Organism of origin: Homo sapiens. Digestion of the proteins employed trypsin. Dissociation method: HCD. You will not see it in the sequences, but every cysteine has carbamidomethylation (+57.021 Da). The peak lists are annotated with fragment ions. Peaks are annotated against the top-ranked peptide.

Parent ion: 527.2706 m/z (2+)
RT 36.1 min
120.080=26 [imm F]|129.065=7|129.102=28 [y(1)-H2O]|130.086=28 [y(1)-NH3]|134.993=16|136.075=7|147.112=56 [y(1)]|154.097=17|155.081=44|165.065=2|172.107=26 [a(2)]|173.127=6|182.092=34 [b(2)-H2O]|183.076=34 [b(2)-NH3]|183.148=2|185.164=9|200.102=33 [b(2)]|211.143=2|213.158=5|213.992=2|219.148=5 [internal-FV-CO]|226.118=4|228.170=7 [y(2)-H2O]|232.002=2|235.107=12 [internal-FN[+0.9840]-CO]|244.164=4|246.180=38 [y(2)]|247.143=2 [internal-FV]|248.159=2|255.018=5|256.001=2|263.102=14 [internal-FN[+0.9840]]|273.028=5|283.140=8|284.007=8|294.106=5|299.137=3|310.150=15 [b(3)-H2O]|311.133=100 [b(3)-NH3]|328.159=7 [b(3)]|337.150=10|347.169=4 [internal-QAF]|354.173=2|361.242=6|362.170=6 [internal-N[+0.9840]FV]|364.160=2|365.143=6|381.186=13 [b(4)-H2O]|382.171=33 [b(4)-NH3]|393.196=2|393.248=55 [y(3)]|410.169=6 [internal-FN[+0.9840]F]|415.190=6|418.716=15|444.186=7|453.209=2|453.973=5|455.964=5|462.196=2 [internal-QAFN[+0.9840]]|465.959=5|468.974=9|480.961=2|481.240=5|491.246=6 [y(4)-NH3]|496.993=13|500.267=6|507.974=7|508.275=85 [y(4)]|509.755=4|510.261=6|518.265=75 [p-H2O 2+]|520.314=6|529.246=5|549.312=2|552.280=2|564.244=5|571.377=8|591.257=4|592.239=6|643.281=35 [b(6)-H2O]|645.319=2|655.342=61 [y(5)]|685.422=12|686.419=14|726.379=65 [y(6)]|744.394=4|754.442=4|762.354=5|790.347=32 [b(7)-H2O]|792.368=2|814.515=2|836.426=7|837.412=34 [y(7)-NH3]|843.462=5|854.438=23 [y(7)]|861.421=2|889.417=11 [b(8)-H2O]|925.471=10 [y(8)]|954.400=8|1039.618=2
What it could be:
  QAQAFN[+0.9840]FVK | 99%
Elemental formula: C49H72N12O14
Precursor mass error: -2.3 ppm
Explained intensity: 72%
Backbone bonds with an ion: 8 of 8
Source protein: DNA-directed primase/polymerase protein (PRIMPOL, Q96LW4)
Location: 48-56